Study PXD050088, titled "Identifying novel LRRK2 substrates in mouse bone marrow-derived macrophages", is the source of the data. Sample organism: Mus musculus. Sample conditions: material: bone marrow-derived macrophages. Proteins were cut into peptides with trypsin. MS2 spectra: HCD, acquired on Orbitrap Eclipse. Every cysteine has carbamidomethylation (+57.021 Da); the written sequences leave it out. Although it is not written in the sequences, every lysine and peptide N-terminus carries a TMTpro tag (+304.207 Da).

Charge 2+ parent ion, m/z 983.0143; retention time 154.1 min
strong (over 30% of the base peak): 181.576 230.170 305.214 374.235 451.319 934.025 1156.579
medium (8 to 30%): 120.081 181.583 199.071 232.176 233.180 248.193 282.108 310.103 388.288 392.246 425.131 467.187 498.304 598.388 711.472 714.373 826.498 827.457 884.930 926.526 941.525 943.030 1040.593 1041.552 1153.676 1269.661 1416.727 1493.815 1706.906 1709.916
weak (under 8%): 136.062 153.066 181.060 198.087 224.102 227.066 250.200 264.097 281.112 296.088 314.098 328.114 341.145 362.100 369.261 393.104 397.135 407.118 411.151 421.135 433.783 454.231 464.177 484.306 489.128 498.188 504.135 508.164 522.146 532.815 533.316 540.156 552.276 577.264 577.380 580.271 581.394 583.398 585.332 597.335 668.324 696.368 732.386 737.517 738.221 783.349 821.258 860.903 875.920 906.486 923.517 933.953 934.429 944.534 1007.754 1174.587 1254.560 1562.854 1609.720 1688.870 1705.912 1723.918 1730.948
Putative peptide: S(+79.97)PNELVDDLFK (0.99)
PTMs: phosphorylation on S1
Monoisotopic mass: 1964.0153 Da
Mass error: -0.6 ppm
Bonds covered: 8 of 10
Source protein: NSFL1 cofactor p47 (Nsfl1c, Q9CZ44)
Annotated peaks:
- y1 +K, 451.319
- y2 +F, 598.388
- y3 +L, 711.472
- y4 +D, 826.498
- y5 +D, 941.525
- y6 +V, 1040.593
- y7 +L, 1153.676
- y10 +PNE, 1493.815
- b8, 1254.560
- y5-H2O, 923.517
- b3-H3PO4, 585.332
- b4-H3PO4, 714.373
- b5-H3PO4, 827.457
- b6-H3PO4, 926.526
- b7-H3PO4, 1041.552
- b8-H3PO4, 1156.579
- b9-H3PO4, 1269.661
- b10-H3PO4, 1416.727
- p-H3PO4^2, 934.025
- int. PNE, 341.145
- int. PNEL, 454.231
- int. PNELVD, 668.324
- immonium F, 120.081
- cleaved tag, 305.214